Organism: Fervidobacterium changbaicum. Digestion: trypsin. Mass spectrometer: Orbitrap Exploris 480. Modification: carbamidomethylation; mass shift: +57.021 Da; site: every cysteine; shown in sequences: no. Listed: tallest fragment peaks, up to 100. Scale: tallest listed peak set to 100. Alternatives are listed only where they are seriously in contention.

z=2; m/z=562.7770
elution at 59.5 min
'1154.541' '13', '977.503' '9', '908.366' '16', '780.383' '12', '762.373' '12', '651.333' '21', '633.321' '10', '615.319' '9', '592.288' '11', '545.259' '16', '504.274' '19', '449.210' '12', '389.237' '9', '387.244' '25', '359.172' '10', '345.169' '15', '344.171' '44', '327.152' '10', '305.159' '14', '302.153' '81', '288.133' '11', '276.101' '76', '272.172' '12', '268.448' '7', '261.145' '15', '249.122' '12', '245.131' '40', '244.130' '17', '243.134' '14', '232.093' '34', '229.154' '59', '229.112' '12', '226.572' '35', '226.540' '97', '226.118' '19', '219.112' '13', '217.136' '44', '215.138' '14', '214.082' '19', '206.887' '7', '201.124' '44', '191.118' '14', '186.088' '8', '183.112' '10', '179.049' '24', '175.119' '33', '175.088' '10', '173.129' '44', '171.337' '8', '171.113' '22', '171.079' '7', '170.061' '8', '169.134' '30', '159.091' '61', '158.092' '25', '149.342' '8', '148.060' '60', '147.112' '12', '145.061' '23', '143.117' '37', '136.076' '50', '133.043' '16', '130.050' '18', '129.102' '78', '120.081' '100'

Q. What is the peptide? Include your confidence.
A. SGSLEFDKLE
How sure: 99%

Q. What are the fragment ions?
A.
m/z 120.081: immonium F
m/z 130.050: y1-18
m/z 145.061: b2
m/z 148.060: y1
m/z 214.082: b3-18
m/z 232.093: b3
m/z 243.134: y2-18
m/z 261.145: y2
m/z 389.237: y3
m/z 504.274: y4
m/z 633.321: y5-18
m/z 651.333: y5
m/z 762.373: y6-18
m/z 780.383: y6
m/z 977.503: b9

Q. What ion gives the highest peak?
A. The signal at m/z 120.081 corresponds to immonium F, namely the immonium ion of phenylalanine.

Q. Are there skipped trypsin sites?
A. 1 left uncut: after K8.

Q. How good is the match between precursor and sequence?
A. Theory gives m/z 562.7771; the error is then -0.2 ppm.